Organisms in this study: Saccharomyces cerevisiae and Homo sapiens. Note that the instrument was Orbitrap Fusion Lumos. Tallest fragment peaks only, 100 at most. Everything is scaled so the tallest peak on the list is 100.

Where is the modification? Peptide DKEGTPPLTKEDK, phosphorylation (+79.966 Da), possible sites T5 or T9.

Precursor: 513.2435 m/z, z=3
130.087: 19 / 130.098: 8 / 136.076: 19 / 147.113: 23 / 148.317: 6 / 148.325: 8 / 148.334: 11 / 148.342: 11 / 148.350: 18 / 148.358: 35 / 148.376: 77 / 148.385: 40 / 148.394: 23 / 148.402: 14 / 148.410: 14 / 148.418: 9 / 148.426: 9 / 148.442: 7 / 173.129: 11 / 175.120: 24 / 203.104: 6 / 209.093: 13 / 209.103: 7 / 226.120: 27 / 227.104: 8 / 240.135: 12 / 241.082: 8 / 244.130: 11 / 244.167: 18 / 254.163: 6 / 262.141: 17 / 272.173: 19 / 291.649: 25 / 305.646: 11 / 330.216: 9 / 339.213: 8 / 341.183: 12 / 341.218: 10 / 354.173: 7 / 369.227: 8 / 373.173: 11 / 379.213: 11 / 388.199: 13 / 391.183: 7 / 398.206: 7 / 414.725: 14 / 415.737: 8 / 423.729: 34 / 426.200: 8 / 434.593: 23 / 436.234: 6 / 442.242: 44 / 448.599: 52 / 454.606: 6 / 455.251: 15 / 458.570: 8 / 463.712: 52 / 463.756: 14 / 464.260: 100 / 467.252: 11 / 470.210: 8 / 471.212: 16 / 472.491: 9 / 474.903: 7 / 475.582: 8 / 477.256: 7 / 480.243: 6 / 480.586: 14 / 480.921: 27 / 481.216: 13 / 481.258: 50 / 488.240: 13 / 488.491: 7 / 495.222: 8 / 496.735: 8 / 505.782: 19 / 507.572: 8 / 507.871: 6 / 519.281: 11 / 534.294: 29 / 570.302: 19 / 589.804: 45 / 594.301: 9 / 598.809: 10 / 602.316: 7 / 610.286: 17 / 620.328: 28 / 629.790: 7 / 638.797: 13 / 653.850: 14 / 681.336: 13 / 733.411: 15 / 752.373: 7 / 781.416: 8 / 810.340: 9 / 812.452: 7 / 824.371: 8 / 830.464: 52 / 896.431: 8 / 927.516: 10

Fits T5, not T9: y8^2 at 464.260, y5 at 620.328 and y7 at 830.464. It is on T5, making the peptide DKEGT[Phospho]PPLTKEDK.

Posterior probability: 99%
Annotation: 147.113 y1 +K | 262.141 y2 +D | 391.183 y3 +E | 519.281 y4 +K | 620.328 y5 +T | 733.411 y6 +L | 830.464 y7 +P | 415.737 y7^2 | 927.516 y8 +P | 464.260 y8^2 | 474.903 y12^3 | 244.130 b2 +DK | 373.173 b3 +E | 638.797 b11^2 | 130.087 y1-NH3 | 602.316 y5-H2O | 812.452 y7-H2O | 505.782 y9-H3PO4^2 | 534.294 y10-H3PO4^2 | 598.809 y11-H3PO4^2 | 226.120 b2-H2O | 227.104 b2-NH3 | 610.286 b6-H3PO4 | 305.646 b6-H3PO4^2 | 354.173 b7-H3PO4^2 | 589.804 b11-H3PO4^2 | 629.790 b11-H2O^2 | 480.586 precursor-H3PO4^3 | 507.572 precursor-NH3^3